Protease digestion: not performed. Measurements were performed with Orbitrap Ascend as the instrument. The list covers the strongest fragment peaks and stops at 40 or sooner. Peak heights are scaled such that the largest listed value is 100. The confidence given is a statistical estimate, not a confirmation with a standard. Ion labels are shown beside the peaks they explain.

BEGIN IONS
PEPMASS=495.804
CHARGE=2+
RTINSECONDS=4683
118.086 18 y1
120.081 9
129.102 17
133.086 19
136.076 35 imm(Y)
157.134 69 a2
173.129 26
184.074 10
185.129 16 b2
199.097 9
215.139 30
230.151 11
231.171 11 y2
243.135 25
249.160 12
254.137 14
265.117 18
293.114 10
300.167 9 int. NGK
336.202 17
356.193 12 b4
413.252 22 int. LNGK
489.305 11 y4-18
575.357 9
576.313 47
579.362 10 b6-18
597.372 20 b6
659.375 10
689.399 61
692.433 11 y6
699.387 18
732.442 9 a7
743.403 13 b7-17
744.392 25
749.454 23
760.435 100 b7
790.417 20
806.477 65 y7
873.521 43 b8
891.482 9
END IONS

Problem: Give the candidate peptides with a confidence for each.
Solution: ALNGKLYIV 99%